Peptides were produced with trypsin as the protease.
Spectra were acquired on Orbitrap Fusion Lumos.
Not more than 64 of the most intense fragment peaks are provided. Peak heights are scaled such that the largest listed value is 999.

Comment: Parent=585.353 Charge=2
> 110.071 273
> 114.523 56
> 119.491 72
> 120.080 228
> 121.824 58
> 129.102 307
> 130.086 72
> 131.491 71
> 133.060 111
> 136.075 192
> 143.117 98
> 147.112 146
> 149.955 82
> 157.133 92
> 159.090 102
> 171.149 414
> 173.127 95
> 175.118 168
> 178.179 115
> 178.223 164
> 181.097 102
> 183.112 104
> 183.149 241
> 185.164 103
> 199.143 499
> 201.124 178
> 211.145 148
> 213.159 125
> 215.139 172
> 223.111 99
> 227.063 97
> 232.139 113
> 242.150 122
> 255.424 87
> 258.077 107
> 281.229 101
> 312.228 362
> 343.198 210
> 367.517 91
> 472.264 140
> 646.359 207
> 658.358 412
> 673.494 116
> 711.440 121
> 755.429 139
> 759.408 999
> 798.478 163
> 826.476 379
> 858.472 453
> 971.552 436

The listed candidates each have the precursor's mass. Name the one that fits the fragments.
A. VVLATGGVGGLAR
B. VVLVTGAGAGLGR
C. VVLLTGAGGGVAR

Choose B, VVLVTGAGAGLGR. Series b and y, matched ions: 5 for A, 8 for B and 6 for C.

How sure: 99%
Matched peaks: 759.408 y9, 199.143 b2, 858.472 y10, 971.552 y11, 171.149 a2, 658.358 y8, 312.228 b3, 201.124 int(VT), 175.118 y1, 213.159 int(VL), 242.150 int(AGL), 232.139 y2, 183.112 int(VT-18), 185.164 int(VL-28), 173.127 int(VT-28)